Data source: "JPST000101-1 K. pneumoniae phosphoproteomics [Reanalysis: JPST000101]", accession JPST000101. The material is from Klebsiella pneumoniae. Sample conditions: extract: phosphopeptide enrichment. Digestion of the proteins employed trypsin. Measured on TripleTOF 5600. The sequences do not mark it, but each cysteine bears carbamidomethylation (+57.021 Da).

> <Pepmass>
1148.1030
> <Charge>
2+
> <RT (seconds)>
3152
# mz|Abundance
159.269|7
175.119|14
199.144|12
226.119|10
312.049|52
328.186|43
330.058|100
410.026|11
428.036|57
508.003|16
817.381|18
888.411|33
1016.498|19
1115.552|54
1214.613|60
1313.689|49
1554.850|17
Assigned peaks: y1 175.119; y7 817.381; y8 888.411; y10 1115.552; y11 1214.613; y12 1313.689; y14 1554.850; b2 199.144; b3 328.186
Candidate sequences:
1. VVEVQGEQLVVVQAAQEQGER, probability 90%
PTMs: none; Formula: C97H163N29O35; Monoisotopic mass: 2294.1866 Da; Precursor mass error: +2.1 ppm; Neutral mass: 2294.191 Da; Residues whose order the peaks leave open: V4-E7, Q8-L9, V12-Q13, A15-E20